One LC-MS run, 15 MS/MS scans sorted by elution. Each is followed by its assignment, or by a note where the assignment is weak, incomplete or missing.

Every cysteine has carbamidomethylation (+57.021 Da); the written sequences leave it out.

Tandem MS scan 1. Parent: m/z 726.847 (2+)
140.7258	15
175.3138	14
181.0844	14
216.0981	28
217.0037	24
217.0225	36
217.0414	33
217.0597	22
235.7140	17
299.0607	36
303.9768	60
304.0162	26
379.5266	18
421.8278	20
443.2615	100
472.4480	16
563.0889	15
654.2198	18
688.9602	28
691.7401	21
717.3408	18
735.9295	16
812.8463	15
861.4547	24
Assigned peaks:
443.2615: y4
861.4547: y8
216.0981: b2 +TN
Top candidate: TNQTM(+15.99)GM(+15.99)TLPAQK (prob. 0.90)
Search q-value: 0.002

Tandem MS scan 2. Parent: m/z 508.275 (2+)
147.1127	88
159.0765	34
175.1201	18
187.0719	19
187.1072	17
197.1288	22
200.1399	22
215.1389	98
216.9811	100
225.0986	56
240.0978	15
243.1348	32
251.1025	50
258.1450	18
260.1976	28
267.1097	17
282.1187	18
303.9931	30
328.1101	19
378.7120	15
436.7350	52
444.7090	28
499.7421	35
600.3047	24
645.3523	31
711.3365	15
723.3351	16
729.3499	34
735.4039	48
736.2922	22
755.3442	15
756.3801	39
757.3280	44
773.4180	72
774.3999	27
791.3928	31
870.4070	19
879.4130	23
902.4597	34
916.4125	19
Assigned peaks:
147.1127: y1 +K
260.1976: y2 +L
645.3523: y6
773.4180: y7 +Q
902.4597: y8 +E
243.1348: b2 +LE
215.1389: a2
Top candidate: LEQENAALK (prob. 0.90) or IEQLQQEK (prob. 0.10)
More than one peptide fits the precursor and some of the fragments.
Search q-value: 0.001

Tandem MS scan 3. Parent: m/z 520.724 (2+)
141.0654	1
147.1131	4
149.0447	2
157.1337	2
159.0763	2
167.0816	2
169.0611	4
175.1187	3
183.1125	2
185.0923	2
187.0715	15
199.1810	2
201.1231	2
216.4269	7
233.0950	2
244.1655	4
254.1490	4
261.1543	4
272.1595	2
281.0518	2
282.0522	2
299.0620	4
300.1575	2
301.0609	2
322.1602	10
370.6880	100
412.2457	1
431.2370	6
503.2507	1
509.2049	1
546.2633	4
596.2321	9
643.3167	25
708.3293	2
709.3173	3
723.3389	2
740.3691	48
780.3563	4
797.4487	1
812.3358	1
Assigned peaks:
147.1131: y1 +K
509.2049: y4 +DCS
596.2321: y5 +S
709.3173: y6 +I
780.3563: y7 +A
233.0950: a2
Top candidate: EMAISDCSK (prob. 0.90)
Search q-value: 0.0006
Likely also present: EGIPPDQQR/2 at m/z 520.26, with y1 175.1187, b2 187.0715, b3 300.1575, y3 431.2370, y4 546.2633, y5 643.3167, y6 740.3691

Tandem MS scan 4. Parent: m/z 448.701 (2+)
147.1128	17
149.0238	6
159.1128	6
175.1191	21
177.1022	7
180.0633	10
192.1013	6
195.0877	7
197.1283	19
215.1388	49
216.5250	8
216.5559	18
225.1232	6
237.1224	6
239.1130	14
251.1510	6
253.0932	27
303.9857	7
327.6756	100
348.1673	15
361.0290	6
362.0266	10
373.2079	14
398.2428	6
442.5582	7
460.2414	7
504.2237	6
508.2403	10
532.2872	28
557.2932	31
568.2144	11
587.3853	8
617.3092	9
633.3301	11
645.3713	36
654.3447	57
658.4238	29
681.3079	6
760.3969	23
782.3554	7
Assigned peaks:
175.1191: y1 +R
568.2144: y4 +M(+15.99)DM
681.3079: y5 +L
782.3554: y6 +T
504.2237: y4-CH4SO
617.3092: y5-CH4SO
Top candidate: NTLM(+15.99)DMR (prob. 0.50) or NTLMDM(+15.99)R (prob. 0.40)
Positional isomers that this scan does not fully resolve.

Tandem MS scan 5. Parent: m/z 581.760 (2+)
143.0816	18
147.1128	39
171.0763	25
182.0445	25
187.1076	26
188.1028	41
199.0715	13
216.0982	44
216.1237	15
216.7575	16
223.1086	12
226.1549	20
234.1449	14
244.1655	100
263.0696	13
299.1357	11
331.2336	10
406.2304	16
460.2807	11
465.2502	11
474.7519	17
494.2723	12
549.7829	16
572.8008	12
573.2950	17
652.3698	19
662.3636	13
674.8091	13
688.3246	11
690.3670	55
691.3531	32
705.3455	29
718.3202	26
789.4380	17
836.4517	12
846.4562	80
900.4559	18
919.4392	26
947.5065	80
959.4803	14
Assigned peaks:
147.1128: y1 +K
234.1449: y2 +S
406.2304: y4 +TA
652.3698: y6 +FV
900.4559: y8 +TM(+15.99)
263.0696: b2 +DM(+15.99)
836.4517: y8-CH4SO
199.0715: b2-CH4SO
Top candidate: DM(+15.99)TM(+15.99)FVTASK (prob. 0.90)
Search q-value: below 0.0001
Likely also present: NTTGVTEEALK/2 at m/z 581.80, with b2 216.0982, y3 331.2336, y4 460.2807, y6 690.3670, y7 789.4380, y8 846.4562, y9 947.5065

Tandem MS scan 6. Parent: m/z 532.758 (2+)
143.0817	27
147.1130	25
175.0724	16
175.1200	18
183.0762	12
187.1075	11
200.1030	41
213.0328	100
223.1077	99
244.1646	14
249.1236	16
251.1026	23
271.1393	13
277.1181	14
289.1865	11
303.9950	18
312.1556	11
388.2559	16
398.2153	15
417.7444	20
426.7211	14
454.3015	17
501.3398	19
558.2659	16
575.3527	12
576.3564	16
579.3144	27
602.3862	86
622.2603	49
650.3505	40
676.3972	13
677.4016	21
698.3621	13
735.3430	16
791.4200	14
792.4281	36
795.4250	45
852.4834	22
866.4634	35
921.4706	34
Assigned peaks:
175.1200: y1 +R
622.2603: y6
735.3430: y7 +L
558.2659: y6-CH4SO
312.1556: b3-H2O
Top candidate: ESLLGDM(+15.99)AGR (prob. 0.90)
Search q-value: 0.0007
Likely also present: AQAPEDPLPK/2 at m/z 533.28, with y1 147.1130, b2 200.1030, y2 244.1646, b3 271.1393, y4 454.3015, y7 795.4250, y8 866.4634

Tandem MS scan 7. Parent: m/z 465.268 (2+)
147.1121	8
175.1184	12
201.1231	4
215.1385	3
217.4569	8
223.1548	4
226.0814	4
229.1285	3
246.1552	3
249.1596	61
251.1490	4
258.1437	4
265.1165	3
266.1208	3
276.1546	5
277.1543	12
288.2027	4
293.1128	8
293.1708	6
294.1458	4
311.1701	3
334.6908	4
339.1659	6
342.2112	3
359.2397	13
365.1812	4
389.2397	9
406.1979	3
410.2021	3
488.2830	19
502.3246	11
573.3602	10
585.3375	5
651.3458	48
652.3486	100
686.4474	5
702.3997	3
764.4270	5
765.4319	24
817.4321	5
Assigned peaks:
147.1121: y1 +K
276.1546: y2 +E
389.2397: y3 +L
502.3246: y4 +I
573.3602: y5 +A
686.4474: y6 +L
258.1437: y2-H2O
226.0814: b2-H2O
339.1659: b3-H2O
410.2021: b4-H2O
Top candidate: ENLAILEK (prob. 0.90)
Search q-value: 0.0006
Likely also present: YLYEIAR/2 at m/z 464.25, with y1 175.1184, y2 246.1552, b2 277.1543, y3 359.2397, y4 488.2830, y5 651.3458, y6 764.4270

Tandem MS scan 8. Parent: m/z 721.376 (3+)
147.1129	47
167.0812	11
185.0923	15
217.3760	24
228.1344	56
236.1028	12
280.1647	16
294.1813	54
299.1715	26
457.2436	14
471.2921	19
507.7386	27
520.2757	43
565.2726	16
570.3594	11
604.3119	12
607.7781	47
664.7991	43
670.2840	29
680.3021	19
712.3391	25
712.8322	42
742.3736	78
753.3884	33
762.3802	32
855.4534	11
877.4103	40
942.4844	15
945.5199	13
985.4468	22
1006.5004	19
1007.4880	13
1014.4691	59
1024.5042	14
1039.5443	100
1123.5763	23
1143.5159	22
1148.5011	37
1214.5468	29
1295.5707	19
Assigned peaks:
147.1129: y1 +K
742.3736: y8
855.4534: y9 +L
942.4844: y10 +S
1039.5443: y11 +P
520.2757: y11++
753.3884: b7
1024.5042: b10 +PSS
1123.5763: b11 +V
1006.5004: b10-H2O
1007.4880: b10-NH3
Top candidate: DKPQANVPSSVPSLPAGSGPEK (prob. 0.90)
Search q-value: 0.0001

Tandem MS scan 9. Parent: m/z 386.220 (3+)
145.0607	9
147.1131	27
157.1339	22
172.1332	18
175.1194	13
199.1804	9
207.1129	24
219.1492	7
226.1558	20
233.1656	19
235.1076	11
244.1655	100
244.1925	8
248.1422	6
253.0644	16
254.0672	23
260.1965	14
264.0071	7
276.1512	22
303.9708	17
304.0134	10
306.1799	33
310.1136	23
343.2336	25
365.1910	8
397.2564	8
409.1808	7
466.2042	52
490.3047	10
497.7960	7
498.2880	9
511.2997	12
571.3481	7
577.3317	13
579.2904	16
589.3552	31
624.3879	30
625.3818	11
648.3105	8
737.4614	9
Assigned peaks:
147.1131: y1 +K
260.1965: y2 +L
397.2564: y3 +H
511.2997: y4 +N
624.3879: y5 +L
737.4614: y6 +I
145.0607: b2 +GS
498.2880: y8-NH3++
Top candidate: GSQFILNHLK (prob. 0.99)
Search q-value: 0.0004

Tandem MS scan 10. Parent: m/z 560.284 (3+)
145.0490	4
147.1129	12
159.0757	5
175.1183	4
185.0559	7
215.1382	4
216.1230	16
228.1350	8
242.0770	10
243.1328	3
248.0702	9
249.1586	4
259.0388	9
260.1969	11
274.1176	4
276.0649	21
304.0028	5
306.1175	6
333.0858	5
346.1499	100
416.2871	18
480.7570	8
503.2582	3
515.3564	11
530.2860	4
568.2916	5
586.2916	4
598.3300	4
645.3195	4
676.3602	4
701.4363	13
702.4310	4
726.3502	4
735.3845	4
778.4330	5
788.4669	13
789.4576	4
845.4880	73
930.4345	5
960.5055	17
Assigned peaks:
175.1183: y1 +R
598.3300: y4 +YFL
735.3845: y5 +H
960.5055: y7 +PQ
480.7570: y7++
530.2860: y8++ +V
726.3502: y12++
228.1350: b2 +IN
Top candidate: INYGGDVPQHYFLR (prob. 0.90)
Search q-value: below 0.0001
Likely also present: DCGSWVGVIK/2 at m/z 560.78, with y1 147.1129, y2 260.1969, b2 276.0649, b3 333.0858, y4 416.2871, y7 788.4669, y8 845.4880

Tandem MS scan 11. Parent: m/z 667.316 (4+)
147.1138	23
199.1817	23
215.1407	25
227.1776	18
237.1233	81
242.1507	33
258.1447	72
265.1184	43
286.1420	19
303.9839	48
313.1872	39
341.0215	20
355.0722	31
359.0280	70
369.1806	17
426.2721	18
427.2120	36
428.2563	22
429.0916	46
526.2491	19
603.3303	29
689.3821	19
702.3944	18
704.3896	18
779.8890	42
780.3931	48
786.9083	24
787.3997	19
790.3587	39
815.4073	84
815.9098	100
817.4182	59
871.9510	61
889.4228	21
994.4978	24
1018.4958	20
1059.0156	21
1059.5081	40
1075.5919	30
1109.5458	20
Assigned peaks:
147.1138: y1 +K
786.9083: y14++
994.4978: y18++
1059.0156: y19++ +E
286.1420: b3 +DGI
369.1806: b4-H2O
258.1447: a3
1059.5081: y19++ iso1
Top candidate: DGITYEDTAQSYGHDTIGM(+15.99)VVIHK (prob. 0.60)

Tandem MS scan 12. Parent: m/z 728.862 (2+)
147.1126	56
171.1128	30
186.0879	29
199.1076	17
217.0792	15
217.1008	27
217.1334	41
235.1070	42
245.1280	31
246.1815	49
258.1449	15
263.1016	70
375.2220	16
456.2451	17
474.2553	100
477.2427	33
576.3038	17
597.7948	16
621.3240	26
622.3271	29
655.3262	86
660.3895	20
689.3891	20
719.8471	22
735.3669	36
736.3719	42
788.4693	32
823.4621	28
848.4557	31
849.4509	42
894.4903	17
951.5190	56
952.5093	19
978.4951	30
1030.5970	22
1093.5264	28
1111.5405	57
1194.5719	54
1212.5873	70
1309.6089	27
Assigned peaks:
147.1126: y1 +K
246.1815: y2 +V
375.2220: y3 +E
660.3895: y6 +TAL
823.4621: y7 +Y
894.4903: y8 +A
951.5190: y9 +G
1111.5405: y10 +C
1212.5873: y11 +T
655.3262: y12++ +P
245.1280: b2 +FP
1093.5264: y10-H2O
1194.5719: y11-H2O
597.7948: y11-H2O++
217.1334: a2
719.8471: precursor-H2O++
171.1128: int(PT-CO)
199.1076: int(PT)
235.1070: int(AY)
Top candidate: FPTCGAYTALEVK (prob. 0.99)
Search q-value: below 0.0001
Likely also present: FDTDELNFPTEK/2 at m/z 728.34, with b2 263.1016, y4 474.2553, y5 621.3240, y6 735.3669, y7 848.4557

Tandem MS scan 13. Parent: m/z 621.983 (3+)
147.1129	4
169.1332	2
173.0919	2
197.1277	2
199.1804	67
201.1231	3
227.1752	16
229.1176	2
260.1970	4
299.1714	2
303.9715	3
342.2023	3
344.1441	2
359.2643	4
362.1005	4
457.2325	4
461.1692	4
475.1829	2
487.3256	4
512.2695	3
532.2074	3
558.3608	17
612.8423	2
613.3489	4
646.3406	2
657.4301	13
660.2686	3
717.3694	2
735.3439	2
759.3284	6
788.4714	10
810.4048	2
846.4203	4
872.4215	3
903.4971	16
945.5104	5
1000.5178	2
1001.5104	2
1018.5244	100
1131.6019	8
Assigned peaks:
147.1129: y1 +K
646.3406: y5
717.3694: y6 +A
846.4203: y7 +E
1018.5244: b9
1000.5178: b9-H2O
Top candidate: TTEQFQLAVEALEQEK (prob. 0.90)
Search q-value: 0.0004
Likely also present: LIDDMVAQVLK/2 at m/z 622.85, with b2 227.1752, y2 260.1970, b3 342.2023, y3 359.2643, b4 457.2325, y4 487.3256, y5 558.3608, y6 657.4301, y7 788.4714, y8 903.4971, y10 1131.6019

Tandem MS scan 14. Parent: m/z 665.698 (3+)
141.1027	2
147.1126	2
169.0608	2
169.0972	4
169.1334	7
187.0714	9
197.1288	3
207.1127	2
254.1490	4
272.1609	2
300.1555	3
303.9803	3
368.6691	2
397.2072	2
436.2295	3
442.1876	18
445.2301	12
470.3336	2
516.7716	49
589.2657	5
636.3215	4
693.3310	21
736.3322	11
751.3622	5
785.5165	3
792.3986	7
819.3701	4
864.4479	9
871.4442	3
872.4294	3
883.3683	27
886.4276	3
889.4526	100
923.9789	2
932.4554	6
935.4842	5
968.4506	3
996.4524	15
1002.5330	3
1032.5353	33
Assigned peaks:
147.1126: y1 +K
470.3336: y4 +PII
785.5165: y7 +TTL
968.4506: b8
Top candidate: EHPFLTNEELTTLPIIK (prob. 0.90)
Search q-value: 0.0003
Likely also present: LAM(+15.99)QEFM(+15.99)ILPVGAENFR/3 at m/z 666.67, with y3 436.2295, b5 589.2657, y6 693.3310, b6 736.3322, y7 792.3986, b7 883.3683, y8 889.4526, b8 996.4524, y9 1002.5330

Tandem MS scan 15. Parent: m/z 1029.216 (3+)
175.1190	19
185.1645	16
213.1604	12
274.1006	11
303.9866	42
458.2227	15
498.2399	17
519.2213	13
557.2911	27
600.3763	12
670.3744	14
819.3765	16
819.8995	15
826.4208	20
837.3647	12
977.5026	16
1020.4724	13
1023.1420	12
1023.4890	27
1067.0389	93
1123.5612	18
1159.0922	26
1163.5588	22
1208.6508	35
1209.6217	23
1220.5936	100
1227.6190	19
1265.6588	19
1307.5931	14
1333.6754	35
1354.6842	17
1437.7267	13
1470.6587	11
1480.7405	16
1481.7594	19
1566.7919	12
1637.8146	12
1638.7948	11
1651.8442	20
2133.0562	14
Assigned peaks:
175.1190: y1 +R
498.2399: y4 +HGE
1566.7919: y13
2133.0562: y18
1067.0389: y18++
1123.5612: y19++ +I
1159.0922: y20++ +A
1208.6508: y21++ +V
213.1604: b2 +LV
557.2911: b6
670.3744: b7 +I
185.1645: a2
274.1006: int(SGE)
Top candidate: LVSGEAIVAIPELNIQQTNNIELQHGER (prob. 0.90)
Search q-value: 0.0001

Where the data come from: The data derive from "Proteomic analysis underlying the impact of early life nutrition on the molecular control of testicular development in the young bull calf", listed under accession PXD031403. Sample species: Bos taurus. Recorded for this sample: material: testes parenchyma. Protease for the digest: trypsin. Data were collected with HCD fragmentation on Q Exactive.